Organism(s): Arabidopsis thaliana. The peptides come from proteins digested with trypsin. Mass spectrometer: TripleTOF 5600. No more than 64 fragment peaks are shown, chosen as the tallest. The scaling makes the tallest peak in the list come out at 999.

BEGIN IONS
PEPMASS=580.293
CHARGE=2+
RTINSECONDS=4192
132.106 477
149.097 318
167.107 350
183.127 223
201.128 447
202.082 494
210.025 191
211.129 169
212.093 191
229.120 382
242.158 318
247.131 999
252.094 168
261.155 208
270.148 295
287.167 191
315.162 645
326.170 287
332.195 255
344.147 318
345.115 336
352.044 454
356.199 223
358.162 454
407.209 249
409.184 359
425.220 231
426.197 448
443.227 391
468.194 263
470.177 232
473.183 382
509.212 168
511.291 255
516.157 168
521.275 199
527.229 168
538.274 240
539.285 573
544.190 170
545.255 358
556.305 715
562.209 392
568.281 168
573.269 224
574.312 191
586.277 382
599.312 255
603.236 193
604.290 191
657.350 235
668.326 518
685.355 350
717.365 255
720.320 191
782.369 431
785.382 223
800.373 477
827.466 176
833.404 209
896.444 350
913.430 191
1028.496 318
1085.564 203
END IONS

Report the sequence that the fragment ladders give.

The precursor at m/z 580.293, charge 2+, has a neutral mass of 1158.571 Da.

Reading the y ions from the C-terminus, with water plus a proton (19.018) as the start:
y2 247.131: +228.113 = possibly D + L/I, or E + V, or M + P
y? 604.290: +357.159 = a gap, left open
y? 717.365: +113.075 = L/I
Delta (MH+ - last y): 442.21 = a gap, left open

b ladder, read from the N-terminal end, beginning with a proton (1.007):
b2 202.082: +201.075 = possibly N + S
b3 315.162: +113.080 = L/I
b4 443.227: +128.065 = Q
b5 556.305: +113.078 = L/I
b6 685.355: +129.050 = E
b7 800.373: +115.018 = D
b9 1028.496: +228.123 = possibly D + L/I, or E + V
Remaining mass between the last b ion and MH+ - H2O: 113.07 = L/I

Joining the ladders at b 800.373 and y 247.131: 113.08 = L/I
Joining the ladders at b 1028.496 and y 247.131: 115.04 = D

That gives [201.075 Da]LQLEDLDL; these steps do not settle the rest. L stands for leucine or isoleucine, which have the same mass.

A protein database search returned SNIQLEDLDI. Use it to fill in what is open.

201.075: SN, 201.075 by calculation
The whole peptide comes to 1158.577 Da, against 1158.571 measured.

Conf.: almost certain, 99%
Assignments: {"247.131": "y2", "604.290": "y5", "717.365": "y6", "202.082": "b2", "315.162": "b3", "443.227": "b4", "556.305": "b5", "685.355": "b6", "800.373": "b7", "1028.496": "b9", "229.120": "y2-18", "586.277": "y5-18", "425.220": "b4-18", "426.197": "b4-17", "539.285": "b5-17", "668.326": "b6-17", "782.369": "b7-18", "896.444": "b8-17", "287.167": "a3", "344.147": "int DLD", "358.162": "int LED"}